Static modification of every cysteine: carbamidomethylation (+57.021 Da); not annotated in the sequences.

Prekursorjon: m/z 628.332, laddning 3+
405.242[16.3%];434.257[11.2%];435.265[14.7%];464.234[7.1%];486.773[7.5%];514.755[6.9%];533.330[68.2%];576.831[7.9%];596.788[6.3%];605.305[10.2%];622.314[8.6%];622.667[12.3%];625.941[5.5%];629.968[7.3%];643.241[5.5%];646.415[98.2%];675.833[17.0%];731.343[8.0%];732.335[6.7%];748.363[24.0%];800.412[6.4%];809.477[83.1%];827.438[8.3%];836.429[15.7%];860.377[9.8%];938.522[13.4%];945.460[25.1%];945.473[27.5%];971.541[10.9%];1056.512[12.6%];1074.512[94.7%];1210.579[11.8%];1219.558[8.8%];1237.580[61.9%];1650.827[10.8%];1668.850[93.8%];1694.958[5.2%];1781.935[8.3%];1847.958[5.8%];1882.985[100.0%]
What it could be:
1. TISHYEK[hydroxyisobutyryl]EYIVSSLK 0.90
Mods: hydroxyisobutyrylation on K7
Chemical formula: C86H135N19O28
Matched intensity: 76%
Backbone bonds with an ion: 8 of 14
Source protein: Sialin (Slc17a5, Q8BN82)
Measured neutral mass: 1881.974 Da
Ion assignments:
405.242: y7 2+
434.257: y4
464.234: b7-H2O 2+
533.330: y5
576.831: y9 2+
646.415: y6
675.833: b10 2+
731.343: b6
809.477: y7
938.522: y8
945.473: b7
1074.512: b8
1219.558: b9-H2O
1237.580: b9
1650.827: y13-H2O
1668.850: y13
1781.935: y14
1882.985: prec

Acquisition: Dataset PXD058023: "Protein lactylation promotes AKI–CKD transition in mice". Organism: Mus musculus. Recorded for this sample: material: kidney. For digestion, trypsin was used. Measured on timsTOF Pro. Where isotope peaks gave a fragment's charge, it was converted to its singly charged m/z.